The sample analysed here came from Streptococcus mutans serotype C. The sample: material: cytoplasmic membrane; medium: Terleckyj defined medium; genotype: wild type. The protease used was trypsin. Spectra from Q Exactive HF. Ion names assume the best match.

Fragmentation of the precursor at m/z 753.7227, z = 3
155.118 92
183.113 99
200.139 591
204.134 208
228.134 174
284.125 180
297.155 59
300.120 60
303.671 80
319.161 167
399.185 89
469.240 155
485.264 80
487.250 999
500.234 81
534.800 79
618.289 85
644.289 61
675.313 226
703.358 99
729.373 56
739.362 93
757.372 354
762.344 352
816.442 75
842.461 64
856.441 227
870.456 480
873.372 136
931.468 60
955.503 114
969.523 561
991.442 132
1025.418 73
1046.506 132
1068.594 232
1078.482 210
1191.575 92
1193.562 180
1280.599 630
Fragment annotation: 487.250 (y5+), 969.523 (b10+), 870.456 (b9+), 757.372 (b8+), 762.344 (y8+), 1068.594 (b11+), 675.313 (y7+), 1078.482 (y11+), 204.134 (y2+), 284.125 (int. PAD), 319.161 (y3+), 469.240 (y5-H2O+), 873.372 (y9-NH3+), 991.442 (y10+), 739.362 (b8-H2O+), 1191.575 (y12+), 399.185 (int. PSDV), 618.289 (y6+), 500.234 (int. PSDVT), 842.461 (a9+), 300.120 (int. PSD), 729.373 (a8+)
Suggested sequence: IPSDVTSGIVVLSTQSGMPADGK (99%)
Modified residues: none; Explained intensity: 63%; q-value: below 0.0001; Protein match: Serine protease HtrA (htrA, Q8DRQ6); Location: 320-342; Observed mass: 2258.146 Da; Order not shown by the fragments: I1-G8, T14-Q15, P19-A20, G22-K23
Probably mixed in: NISFDDINLDDVK/2 at m/z 754.37, with 228.134 (b2+), 703.358 (y6+), 816.442 (y7+), 931.468 (y8+), 1193.562 (y10+), 1280.599 (y11+)